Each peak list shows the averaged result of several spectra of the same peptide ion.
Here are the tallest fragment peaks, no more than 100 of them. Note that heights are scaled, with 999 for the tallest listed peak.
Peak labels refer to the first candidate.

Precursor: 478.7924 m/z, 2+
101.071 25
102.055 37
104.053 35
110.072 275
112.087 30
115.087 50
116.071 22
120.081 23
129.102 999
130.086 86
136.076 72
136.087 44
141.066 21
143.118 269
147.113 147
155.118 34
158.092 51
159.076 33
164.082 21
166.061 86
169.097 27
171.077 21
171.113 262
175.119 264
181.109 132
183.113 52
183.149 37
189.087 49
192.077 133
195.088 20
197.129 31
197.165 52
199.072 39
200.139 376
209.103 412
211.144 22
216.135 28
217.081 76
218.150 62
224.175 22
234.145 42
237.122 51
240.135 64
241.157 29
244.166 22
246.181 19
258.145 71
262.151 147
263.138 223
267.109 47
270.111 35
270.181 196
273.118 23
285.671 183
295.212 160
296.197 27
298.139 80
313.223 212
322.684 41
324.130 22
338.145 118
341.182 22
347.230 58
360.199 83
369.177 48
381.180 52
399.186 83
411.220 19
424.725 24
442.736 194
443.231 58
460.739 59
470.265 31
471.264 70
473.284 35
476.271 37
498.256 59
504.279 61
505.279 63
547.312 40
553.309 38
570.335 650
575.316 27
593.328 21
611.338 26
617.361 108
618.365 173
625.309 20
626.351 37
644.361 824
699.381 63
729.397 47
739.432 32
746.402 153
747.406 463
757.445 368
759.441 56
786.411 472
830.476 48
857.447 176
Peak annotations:
102.055  imm. E
129.102  y1-H2O
130.086  y1-NH3
147.113  y1
183.113  b2-NH3
197.129  b4-NH3²⁺
200.139  b2
241.157  b5²⁺
246.181  y2
295.212  b3-H2O
296.197  b3-NH3
298.139  internal-PAE
313.223  b3
322.684  y6²⁺
347.230  y3
399.186  internal-PAET
411.220  internal-LPAE
476.271  y4
498.256  internal-PAETV
547.312  y5
593.328  b6-NH3
626.351  y6-H2O
644.361  y6
739.432  y7-H2O
757.445  y7
Peptide: AKLPAETVK
Match probability: 0.99
Competing matches: none
PTMs: none; Formula: C43H77N11O13; Calculated monoisotopic mass: 955.5702 Da; Matched intensity: 35%; Bonds covered: 7 of 8; Protein: Glycolate oxidase iron-sulfur subunit (glcF, P52074); Protein positions: 149-157

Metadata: Sample source (organism): Escherichia coli. Ion dissociation was performed by HCD.